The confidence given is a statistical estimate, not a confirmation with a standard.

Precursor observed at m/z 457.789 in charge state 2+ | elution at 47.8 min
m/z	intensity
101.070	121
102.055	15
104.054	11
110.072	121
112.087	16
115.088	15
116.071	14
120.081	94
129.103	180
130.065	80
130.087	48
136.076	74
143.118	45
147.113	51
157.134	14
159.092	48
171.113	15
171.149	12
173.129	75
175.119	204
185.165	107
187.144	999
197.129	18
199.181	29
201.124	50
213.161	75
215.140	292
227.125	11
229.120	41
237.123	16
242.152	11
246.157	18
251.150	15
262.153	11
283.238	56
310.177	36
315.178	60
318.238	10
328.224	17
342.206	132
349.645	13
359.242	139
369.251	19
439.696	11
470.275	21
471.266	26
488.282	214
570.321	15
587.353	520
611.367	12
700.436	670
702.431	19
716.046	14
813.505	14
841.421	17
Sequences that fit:
#1 TLIVELAR - 99%
PTMs: none | Elemental formula: C41H75N11O12 | Cleavages seen: 6 of 7 | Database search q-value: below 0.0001 | Precursor neutral mass: 913.563 Da | Order not fixed by the main ion series: T1-L2
What each peak is: 175.119 = y1 +R, 246.157 = y2 +A, 359.242 = y3 +L, 488.282 = y4 +E, 587.353 = y5 +V, 700.436 = y6 +I, 215.140 = b2 +TL, 328.224 = b3 +I, 470.275 = y4-18, 570.321 = y5-17, 342.206 = y6-17^2, 197.129 = b2-18, 187.144 = a2, 185.165 = internal IV-28, 201.124 = internal VE-28, 213.161 = internal IV, 229.120 = internal VE, 102.055 = imm. E, 112.087 = imm. R-17

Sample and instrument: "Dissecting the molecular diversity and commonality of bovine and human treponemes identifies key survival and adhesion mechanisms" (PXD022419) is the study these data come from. Sample conditions: material: cell pellet. Proteolytic enzyme: trypsin. Acquisition was done on Q Exactive.